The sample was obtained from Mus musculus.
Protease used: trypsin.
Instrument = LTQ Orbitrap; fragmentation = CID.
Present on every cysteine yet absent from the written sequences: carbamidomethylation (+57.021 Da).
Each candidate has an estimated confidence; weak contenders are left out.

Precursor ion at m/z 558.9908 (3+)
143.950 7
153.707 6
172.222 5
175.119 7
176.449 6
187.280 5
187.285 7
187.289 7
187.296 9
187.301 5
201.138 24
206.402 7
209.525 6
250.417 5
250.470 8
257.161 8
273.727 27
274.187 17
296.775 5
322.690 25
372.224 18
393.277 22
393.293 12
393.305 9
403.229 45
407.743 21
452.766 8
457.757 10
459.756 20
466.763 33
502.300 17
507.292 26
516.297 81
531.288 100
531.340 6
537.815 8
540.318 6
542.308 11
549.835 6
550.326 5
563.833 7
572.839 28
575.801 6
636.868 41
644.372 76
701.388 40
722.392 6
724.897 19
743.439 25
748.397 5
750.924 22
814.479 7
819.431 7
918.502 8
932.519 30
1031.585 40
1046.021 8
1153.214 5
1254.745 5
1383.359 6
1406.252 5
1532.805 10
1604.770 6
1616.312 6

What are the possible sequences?
ILSRYDIAVIQEVR
Conf.: confident, 99%

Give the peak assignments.
175.119: y1
257.161: y2-17
274.187: y2
322.690: y5^2+
372.224: y6^2+
403.229: y3
407.743: y7^2+
457.757: b8-18^2+
466.763: b8^2+
507.292: b9-18^2+
516.297: b9^2+
531.288: y4
563.833: b10-18^2+
572.839: b10^2+
636.868: b11^2+
644.372: y5
701.388: b12^2+
724.897: y12^2+
743.439: y6
748.397: b6
750.924: b13^2+
814.479: y7
932.519: b8
1031.585: b9

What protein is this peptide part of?
Deoxyribonuclease-1 (Dnase1, P49183), residues 50 to 63; the same sequence is also encoded elsewhere (other genes: 1).

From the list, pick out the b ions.
b6, b8, b9, b10, b11, b12 and b13.

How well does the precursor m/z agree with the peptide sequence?
The calculated m/z is 558.9894, so the error is +2.5 ppm.